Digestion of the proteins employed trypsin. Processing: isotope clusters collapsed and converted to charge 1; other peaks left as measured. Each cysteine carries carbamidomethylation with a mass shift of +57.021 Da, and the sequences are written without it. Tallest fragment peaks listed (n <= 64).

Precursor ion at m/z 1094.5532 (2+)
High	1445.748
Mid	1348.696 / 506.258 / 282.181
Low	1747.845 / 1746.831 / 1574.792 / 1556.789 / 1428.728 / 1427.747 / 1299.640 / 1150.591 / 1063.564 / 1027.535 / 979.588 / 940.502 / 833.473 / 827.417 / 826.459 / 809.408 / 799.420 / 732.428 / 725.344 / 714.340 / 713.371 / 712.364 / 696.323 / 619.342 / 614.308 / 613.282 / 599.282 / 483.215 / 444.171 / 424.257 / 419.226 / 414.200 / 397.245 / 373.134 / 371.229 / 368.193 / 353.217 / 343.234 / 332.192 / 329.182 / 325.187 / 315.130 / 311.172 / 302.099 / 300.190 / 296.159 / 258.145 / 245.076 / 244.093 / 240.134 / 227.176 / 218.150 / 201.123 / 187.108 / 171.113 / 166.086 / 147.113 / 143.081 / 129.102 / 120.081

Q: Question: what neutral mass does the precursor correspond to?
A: Mass (neutral) 2187.092 Da, computed as (m/z − 1.00728) × 2.

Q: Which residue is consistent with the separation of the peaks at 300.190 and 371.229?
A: A residue mass of 71.037, that of alanine (A), matches the observed gap of 71.039.

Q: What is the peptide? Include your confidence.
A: LSVAAGDEPPTSTETLLSSNAK
Match probability: 0.99
Other contenders: none close

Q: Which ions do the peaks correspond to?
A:
1445.748	y14
282.181	b3-H2O
1348.696	y13
506.258	y5
258.145	int(SVA)
619.342	y6
329.182	int(SVAA)
300.190	b3
315.130	int(AAGD)
201.123	b2
371.229	b4
419.226	y4
1428.728	y14-NH3
833.473	y8
1150.591	y11
1063.564	y10
171.113	int(VA)
296.159	int(PPT)
244.093	int(AGD)
240.134	int(SVA-H2O)
373.134	int(AGDE)
732.428	y7
1747.845	y17 13C
1574.792	y15
143.081	int(AA)
332.192	y3
1556.789	y15-H2O
353.217	b4-H2O
1746.831	y17
147.113	y1
343.234	a4
218.150	y2
613.282	int(PPTSTE)
302.099	int(GDE)
245.076	int(DE)
424.257	b5-H2O
1427.747	y14-H2O
725.344	b8-H2O
614.308	b7
187.108	int(SV)
129.102	y1-H2O
227.176	int(LL)

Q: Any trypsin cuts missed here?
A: Missed sites: 0.